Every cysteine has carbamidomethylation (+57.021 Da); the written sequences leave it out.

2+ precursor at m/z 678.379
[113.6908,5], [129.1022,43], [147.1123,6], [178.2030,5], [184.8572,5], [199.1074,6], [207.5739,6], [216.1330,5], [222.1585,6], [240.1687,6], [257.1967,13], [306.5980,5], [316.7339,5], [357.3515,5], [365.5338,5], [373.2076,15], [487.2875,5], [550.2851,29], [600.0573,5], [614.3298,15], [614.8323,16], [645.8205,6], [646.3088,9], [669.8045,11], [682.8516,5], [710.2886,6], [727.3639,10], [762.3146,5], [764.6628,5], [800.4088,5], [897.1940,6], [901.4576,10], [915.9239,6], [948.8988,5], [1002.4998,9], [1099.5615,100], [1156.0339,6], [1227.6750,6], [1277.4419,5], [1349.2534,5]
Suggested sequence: KKPTTGLQEPEK [0.99]
Calculated monoisotopic mass: 1354.7456 Da
Stretches of unproven order: G6-E9, P10-E11
Fragment matches:
y1	147.11
y3	373.21
y7	800.41
y8	901.46
y9	1002.50
y10	1099.56
y10²⁺	550.29
y11²⁺	614.33
b2	257.20
y1-H2O	129.10
b2-NH3	240.17
internal PT	199.11
y11²⁺ isotope	614.83

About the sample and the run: Sample conditions: run type: standard. Fragmentation was done with HCD. The sample consists of synthetic peptides.